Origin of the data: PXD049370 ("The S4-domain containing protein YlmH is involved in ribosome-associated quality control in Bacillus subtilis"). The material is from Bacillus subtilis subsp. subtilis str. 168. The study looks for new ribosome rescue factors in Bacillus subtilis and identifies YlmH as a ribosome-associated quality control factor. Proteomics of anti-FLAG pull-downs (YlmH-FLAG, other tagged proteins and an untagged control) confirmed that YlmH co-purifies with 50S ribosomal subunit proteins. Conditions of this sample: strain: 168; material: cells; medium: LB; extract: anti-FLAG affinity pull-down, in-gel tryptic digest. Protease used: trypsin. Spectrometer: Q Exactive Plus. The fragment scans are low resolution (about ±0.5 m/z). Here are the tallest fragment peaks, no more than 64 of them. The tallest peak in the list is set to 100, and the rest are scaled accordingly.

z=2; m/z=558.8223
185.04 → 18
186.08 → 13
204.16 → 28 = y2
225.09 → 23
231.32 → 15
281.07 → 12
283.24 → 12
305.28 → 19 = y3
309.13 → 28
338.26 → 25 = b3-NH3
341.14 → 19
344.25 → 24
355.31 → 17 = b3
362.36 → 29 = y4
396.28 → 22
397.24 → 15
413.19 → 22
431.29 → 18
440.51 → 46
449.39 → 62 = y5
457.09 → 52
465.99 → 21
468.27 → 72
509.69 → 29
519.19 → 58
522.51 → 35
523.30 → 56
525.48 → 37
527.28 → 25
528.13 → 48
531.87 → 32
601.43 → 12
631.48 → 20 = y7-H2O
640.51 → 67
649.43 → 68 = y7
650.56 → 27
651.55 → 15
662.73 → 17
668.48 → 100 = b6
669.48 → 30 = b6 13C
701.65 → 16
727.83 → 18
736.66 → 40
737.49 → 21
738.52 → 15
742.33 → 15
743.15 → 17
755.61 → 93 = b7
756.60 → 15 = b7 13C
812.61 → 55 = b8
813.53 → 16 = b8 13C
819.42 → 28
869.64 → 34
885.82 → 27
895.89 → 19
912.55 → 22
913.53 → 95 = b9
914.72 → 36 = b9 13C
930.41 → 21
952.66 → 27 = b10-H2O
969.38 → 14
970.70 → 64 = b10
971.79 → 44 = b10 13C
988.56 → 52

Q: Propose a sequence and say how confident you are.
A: (+27.99)-RLGISLSGTGK, 0.85

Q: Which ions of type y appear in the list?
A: y2, y3, y4, y5 and y7.